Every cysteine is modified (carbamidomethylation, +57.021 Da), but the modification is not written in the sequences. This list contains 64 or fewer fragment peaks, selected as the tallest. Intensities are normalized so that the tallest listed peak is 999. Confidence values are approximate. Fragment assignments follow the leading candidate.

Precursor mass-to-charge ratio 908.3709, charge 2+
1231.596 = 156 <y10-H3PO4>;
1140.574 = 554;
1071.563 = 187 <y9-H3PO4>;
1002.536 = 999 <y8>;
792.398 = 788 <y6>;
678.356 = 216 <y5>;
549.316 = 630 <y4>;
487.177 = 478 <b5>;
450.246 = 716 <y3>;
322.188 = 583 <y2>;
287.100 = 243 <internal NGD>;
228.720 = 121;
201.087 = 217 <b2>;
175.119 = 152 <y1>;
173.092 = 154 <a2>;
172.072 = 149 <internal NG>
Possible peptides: {"AENGDCS[Phospho]PINEVQFR": "99%"}
PTMs: phosphorylation on S7
Formula: C71H111N22O30PS
Calculated mass: 1814.7295 Da
Matched intensity: 89%
Backbone bonds with an ion: 9 of 14
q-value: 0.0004
Observed mass: 1814.727 Da

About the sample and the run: Source organism: Caenorhabditis elegans. The sample: material: whole animals, neuronal proteins labelled by TurboID; genotype: pkc-1(nj3) loss of function; pan-neuronal TurboID; time: young adult; extract: streptavidin-enriched proteins, phosphopeptides. Proteolytic enzyme: trypsin. Measured on Q Exactive HF (HCD).